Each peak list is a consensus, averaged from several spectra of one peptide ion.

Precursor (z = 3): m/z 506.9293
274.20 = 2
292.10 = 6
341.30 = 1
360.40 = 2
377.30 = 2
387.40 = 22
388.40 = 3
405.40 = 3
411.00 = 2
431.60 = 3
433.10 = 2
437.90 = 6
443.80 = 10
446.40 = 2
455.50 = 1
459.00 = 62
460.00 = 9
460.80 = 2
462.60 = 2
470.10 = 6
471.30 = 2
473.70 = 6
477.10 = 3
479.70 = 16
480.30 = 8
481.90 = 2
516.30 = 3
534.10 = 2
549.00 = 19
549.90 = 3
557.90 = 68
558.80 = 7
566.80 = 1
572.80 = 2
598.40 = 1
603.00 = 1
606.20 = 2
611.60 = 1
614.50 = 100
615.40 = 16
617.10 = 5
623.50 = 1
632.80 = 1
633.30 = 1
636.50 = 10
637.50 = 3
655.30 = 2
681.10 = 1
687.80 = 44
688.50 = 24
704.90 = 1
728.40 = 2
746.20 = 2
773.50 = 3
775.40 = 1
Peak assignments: y5 (636.50) | y6 +H (773.50) | y6^2 (387.40) | y7^2 +L (443.80) | y9^2 +EV (557.90) | y10^2 +I (614.50) | y11^2 +M[Oxidation] (687.80) | y11^3 (459.00) | b3 +GSM[Oxidation] (292.10) | b4 +I (405.40) | y9-18^2 (549.00) | b5-18 (516.30) | b7-18 (728.40) | y5+i (637.50)
First choice: GSM[Oxidation]IEVLHSNFIR
Conf.: high, 99%
Other contenders: none close
Modifications: oxidation on M3; Chemical formula: C66H107N19O20S; Explained intensity: 69%; Source protein: Oligopeptide transport system permease protein OppB (oppB, P0AFH2); Residues: 195-207

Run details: Species sampled: Escherichia coli. Fragmented by CID. MS2 resolution: low (0.5 m/z tolerance).